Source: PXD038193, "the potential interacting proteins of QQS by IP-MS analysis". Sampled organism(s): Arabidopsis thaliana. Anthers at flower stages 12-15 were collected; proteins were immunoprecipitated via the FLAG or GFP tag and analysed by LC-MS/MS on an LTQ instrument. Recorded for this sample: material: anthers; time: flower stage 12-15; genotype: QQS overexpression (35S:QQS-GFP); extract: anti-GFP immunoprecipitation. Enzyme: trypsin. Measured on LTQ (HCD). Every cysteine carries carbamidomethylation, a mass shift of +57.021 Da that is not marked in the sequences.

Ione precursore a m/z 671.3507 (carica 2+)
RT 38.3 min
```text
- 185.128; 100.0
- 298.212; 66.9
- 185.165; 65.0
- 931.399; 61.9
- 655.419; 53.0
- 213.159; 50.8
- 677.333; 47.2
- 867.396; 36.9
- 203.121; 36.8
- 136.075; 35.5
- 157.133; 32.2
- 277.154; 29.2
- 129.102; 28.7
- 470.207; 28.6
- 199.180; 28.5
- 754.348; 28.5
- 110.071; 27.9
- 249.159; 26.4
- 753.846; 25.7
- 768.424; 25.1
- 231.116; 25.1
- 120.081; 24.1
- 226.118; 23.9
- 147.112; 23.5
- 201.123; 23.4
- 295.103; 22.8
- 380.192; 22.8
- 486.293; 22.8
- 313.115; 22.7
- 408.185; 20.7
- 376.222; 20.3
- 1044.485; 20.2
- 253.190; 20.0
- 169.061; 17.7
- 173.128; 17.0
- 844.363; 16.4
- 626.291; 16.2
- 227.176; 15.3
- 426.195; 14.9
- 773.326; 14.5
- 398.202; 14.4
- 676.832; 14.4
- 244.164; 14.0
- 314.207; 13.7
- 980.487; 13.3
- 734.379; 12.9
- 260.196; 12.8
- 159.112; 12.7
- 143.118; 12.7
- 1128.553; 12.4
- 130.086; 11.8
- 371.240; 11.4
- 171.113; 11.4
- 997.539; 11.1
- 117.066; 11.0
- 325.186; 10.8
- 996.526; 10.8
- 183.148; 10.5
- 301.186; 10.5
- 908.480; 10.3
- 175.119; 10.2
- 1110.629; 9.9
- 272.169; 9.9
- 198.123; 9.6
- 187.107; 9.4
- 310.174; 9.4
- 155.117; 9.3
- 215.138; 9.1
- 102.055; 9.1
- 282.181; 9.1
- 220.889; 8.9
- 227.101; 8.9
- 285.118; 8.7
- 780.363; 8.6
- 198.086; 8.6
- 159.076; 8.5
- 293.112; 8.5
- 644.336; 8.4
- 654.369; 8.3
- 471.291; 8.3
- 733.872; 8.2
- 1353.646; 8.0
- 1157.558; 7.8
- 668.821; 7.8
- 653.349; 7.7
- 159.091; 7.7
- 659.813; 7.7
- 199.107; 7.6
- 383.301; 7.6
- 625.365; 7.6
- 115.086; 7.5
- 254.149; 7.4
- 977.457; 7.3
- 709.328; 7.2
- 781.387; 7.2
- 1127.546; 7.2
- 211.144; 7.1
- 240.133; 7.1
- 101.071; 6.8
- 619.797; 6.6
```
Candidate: LALLSAM(+15.99)GVCYK - confident, 99%
PTMs: oxidation on M7
Elemental formula: C59H100N14O17S2
Theoretical neutral mass: 1340.6832 Da
Error: +2.7 ppm
Bonds covered: 9 of 11
Neutral mass: 1340.687 Da
Order taken from the database: L1-A2, G8-V9
Fragment annotation: y1-H2O at 129.102, y1-NH3 at 130.086, immonium Y at 136.075, y1 at 147.112, a2 at 157.133, b2 at 185.128, b3 at 298.212, y2 at 310.174, internal LLS at 314.207, y3 at 470.207, y5 at 626.291, y6-CH4SO at 709.328, y6 at 773.326, y7 at 844.363, y8-CH4SO at 867.396, y8 at 931.399, y9-CH4SO at 980.487, y9 at 1044.485, y10 at 1157.558